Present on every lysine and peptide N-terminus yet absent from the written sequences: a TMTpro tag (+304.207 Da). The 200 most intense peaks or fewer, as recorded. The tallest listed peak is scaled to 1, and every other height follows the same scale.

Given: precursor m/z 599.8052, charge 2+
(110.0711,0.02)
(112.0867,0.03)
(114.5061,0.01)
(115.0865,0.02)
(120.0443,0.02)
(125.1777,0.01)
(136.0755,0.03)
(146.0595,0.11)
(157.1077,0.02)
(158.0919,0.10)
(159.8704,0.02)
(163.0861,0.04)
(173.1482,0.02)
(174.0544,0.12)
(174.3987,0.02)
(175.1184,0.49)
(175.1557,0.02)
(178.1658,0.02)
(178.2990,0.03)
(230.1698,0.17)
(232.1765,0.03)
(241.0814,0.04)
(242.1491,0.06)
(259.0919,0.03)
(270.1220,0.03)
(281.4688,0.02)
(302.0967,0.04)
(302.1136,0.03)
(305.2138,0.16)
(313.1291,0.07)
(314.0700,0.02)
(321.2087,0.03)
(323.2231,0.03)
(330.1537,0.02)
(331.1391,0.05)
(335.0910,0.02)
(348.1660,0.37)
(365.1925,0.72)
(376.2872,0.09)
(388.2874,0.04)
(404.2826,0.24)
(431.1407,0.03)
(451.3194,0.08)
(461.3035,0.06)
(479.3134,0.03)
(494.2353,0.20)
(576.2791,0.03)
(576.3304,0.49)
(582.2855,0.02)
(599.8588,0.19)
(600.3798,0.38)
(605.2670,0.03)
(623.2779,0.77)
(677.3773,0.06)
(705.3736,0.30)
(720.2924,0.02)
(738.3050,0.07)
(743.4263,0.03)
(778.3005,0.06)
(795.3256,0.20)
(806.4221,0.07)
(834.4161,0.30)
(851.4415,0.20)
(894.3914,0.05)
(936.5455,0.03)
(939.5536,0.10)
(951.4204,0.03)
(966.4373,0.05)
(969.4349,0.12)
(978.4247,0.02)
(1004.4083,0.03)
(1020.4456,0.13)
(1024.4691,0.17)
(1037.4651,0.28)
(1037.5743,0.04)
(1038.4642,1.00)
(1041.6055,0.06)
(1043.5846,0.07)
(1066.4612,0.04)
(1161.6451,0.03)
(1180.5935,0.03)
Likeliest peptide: VGDEEW(+3.99)R [90%]
Modified residues: oxidation to kynurenine on W6 | Chemical formula: C45[13C]7H80N12[15N]2O18 | Calculated monoisotopic mass: 1197.5951 Da | Mass error: +0.7 ppm | Share of listed intensity explained: 53% | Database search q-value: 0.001 | Source protein: Titin (Ttn, A2ASS6) | Position in protein: 18943-18949 | Protein's organism: Mus musculus | Stretches of unproven order: none
Peak identities: 175.12 -> y1, 365.19 -> y2, 494.24 -> y3, 623.28 -> y4, 738.31 -> y5, 795.33 -> y6, 404.28 -> b1, 461.30 -> b2, 576.33 -> b3, 705.37 -> b4, 834.42 -> b5, 157.11 -> y1-H2O, 158.09 -> y1-NH3, 348.17 -> y2-NH3, 605.27 -> y4-H2O, 720.29 -> y5-H2O, 778.30 -> y6-NH3, 376.29 -> a1, 677.38 -> a4, 806.42 -> a5, 241.08 -> int. EE-H2O, 259.09 -> int. EE, 302.10 -> int. GDE, 431.14 -> int. GDEE, 112.09 -> R-NH3 immonium, 305.21 -> cleaved tag

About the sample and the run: This one is from Mus musculus. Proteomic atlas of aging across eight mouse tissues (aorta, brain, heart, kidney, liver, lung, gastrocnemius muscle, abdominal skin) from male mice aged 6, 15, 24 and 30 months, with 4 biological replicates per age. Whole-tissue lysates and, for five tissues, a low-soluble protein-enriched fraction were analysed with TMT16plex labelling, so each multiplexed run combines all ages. Conditions of this sample: strain: C57BL/6J; genotype: wild type; mixed in run: ages 6, 15, 24 and 30 months. The protease used was trypsin. Data were collected on Orbitrap Fusion Lumos.